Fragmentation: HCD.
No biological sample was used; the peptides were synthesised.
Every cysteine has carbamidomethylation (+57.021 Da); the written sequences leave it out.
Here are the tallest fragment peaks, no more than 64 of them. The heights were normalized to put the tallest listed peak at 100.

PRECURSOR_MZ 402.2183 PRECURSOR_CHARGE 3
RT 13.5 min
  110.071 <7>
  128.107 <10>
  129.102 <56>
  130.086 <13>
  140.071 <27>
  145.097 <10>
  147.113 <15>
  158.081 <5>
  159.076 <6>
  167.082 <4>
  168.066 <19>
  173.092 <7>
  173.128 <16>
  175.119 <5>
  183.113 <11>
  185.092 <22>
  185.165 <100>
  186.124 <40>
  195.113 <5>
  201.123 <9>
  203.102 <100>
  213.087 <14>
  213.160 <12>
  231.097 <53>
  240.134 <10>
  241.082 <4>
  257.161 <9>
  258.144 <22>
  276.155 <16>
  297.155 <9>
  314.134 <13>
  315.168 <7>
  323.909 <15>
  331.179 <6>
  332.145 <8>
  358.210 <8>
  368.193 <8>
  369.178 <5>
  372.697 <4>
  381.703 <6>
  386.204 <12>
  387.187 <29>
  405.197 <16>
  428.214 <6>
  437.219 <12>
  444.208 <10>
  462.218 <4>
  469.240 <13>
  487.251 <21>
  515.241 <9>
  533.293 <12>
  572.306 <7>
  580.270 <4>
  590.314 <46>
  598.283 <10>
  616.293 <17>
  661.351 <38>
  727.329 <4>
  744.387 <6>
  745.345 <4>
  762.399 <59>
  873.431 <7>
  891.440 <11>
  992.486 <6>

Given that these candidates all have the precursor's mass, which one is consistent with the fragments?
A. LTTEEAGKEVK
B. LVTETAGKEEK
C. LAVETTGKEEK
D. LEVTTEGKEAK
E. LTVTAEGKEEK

It's B: LVTETAGKEEK. Matches among the b and y ions: 1 for A, 13 for B, 6 for C, 5 for D and 7 for E.

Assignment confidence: confident
Fragment assignments: {"y1": 147.113, "y2": 276.155, "y3": 405.197, "y3++": 203.102, "y4": 533.293, "y5": 590.314, "y6": 661.351, "y6++": 331.179, "y7": 762.399, "y7++": 381.703, "y8": 891.440, "y9": 992.486, "b2": 213.160, "y1-H2O": 129.102, "y1-NH3": 130.086, "y2-H2O": 258.144, "y3-H2O": 387.187, "y5-H2O": 572.306, "y7-H2O": 744.387, "y7-H2O++": 372.697, "y8-H2O": 873.431, "y8-H2O++": 437.219, "a2": 185.165, "internal-TA-CO": 145.097, "internal-TA": 173.092, "internal-VT-CO": 173.128, "internal-VT-H2O": 183.113, "internal-GK": 186.124, "internal-VT": 201.123, "internal-TE-H2O": 213.087, "internal-TE": 231.097, "internal-AGK": 257.161, "internal-GKE-H2O": 297.155, "internal-TET-H2O": 314.134, "internal-GKE": 315.168, "internal-TET": 332.145, "internal-TAGK": 358.210, "internal-AGKE": 386.204, "internal-GKEE": 444.208}